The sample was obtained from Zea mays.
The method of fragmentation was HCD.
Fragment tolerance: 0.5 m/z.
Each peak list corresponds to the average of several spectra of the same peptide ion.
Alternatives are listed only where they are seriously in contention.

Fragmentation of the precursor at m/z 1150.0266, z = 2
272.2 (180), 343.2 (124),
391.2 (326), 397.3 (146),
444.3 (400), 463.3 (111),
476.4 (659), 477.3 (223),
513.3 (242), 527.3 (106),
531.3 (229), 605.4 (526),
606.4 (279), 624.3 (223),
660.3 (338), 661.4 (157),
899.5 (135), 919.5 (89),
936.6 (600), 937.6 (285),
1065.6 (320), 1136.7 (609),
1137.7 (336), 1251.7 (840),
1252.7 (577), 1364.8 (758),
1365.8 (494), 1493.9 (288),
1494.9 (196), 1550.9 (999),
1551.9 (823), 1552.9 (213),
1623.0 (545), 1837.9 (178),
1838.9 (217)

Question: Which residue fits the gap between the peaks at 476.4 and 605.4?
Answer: The gap is 129.0, which matches glutamate (E), residue mass 129.0.

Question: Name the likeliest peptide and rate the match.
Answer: SSTDASEAGEIDAEALFESLEK (0.99)

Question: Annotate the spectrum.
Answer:
391.2 → b4
444.3 → b5-18
476.4 → y4
477.3 → y4 isotope
531.3 → b6-18
605.4 → y5
606.4 → y5 isotope
660.3 → b7-18
661.4 → b7-18 isotope
919.5 → y8-17 or y17^2
936.6 → y8
937.6 → y8 isotope
1065.6 → y9
1136.7 → y10
1137.7 → y10 isotope
1251.7 → y11
1252.7 → y11 isotope
1364.8 → y12
1365.8 → y12 isotope
1493.9 → y13
1494.9 → y13 isotope
1550.9 → y14
1551.9 → y14 isotope
1837.9 → y17
1838.9 → y17 isotope